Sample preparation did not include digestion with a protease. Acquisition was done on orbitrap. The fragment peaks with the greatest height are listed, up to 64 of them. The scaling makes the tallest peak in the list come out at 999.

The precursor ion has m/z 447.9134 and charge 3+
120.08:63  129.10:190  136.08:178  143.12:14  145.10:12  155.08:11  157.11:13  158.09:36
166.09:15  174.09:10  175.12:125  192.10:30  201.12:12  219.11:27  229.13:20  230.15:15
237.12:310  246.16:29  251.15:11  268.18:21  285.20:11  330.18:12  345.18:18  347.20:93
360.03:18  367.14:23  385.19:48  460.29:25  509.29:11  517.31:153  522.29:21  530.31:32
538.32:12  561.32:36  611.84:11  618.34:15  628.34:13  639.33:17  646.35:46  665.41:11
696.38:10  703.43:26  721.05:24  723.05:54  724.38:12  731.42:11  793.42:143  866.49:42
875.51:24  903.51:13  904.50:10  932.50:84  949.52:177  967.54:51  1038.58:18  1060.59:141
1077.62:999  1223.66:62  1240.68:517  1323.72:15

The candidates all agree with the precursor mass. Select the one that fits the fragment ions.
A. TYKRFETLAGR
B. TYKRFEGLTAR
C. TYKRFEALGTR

B, that is, TYKRFEGLTAR. Matches among the b and y ions: 8 for A, 11 for B and 8 for C.

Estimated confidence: near certain
Marked peaks:
m/z 120.08: imm F
m/z 136.08: imm Y
m/z 157.11: y1-H2O
m/z 158.09: y1-NH3
m/z 175.12: y1
m/z 229.13: y2-NH3
m/z 237.12: a2
m/z 246.16: y2
m/z 285.20: KR internal
m/z 330.18: y3-NH3
m/z 347.20: y3
m/z 460.29: y4
m/z 517.31: y5
m/z 530.31: y9-H2O++
m/z 561.32: KRFE internal
m/z 611.84: y10-H2O++
m/z 628.34: y6-H2O
m/z 646.35: y6
m/z 696.38: b5
m/z 793.42: y7
m/z 932.50: y8-NH3
m/z 949.52: y8
m/z 1060.59: y9-NH3
m/z 1077.62: y9
m/z 1223.66: y10-NH3
m/z 1240.68: y10